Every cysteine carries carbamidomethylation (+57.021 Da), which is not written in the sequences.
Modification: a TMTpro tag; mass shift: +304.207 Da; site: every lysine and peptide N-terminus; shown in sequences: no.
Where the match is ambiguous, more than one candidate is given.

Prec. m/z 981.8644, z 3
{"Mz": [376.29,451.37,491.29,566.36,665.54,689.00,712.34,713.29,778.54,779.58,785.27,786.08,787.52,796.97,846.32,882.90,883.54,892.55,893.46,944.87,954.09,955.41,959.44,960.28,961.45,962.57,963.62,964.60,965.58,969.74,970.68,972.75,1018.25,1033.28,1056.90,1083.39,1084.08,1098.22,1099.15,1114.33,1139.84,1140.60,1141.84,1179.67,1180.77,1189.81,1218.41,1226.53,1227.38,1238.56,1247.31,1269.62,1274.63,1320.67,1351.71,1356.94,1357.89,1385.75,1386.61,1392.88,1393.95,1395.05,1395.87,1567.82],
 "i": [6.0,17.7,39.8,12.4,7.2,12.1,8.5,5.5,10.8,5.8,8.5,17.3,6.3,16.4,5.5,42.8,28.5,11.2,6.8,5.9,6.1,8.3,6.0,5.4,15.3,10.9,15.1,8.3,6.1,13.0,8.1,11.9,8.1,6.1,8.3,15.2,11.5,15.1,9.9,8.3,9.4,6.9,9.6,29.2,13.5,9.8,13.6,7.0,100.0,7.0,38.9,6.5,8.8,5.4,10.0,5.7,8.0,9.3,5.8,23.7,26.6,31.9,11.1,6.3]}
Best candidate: ADPENIKSEGDGTQDIVDK
Probability: 99%
Mods: only the fixed ones | Precursor mass error: +2.0 ppm | Matched intensity: 48% | Bond coverage: 11 of 18 | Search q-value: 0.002 | Stretches of unproven order: P3-E4, I6-K7, S8-E9, G10-D11, G12-D15
Fragment matches:
- b(1), 376.29
- y(1), 451.37
- b(2), 491.29
- y(2), 566.36
- y(3), 665.54
- b(7)^2, 689.00
- y(4), 778.54
- y(4) isotope, 779.58
- b(9)^2, 796.97
- b(11)^2, 882.90
- y(14)^2, 1056.90
- b(15)^2, 1083.39
- y(15)^2, 1114.33
- y(8), 1179.67
- y(8) isotope, 1180.77
- b(17)^2, 1189.81
- y(17)-H2O^2, 1218.41
- y(17)^2, 1227.38
- b(18)^2, 1247.31
- y(10), 1351.71
- y(12), 1567.82

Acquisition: Derived from Homo sapiens. Sample conditions: strain: HEK293A; material: cells; extract: streptavidin pulldown of biotinylated proteins; multiplexed conditions: Galphaq(Q209L)-TurboID, Galphaq(wild type)-TurboID, TurboID-CaaX control. Digest: trypsin. The mass spectrometer used was Orbitrap Fusion, with CID as the fragmentation method. Expect fragment mass errors of up to 0.5 m/z.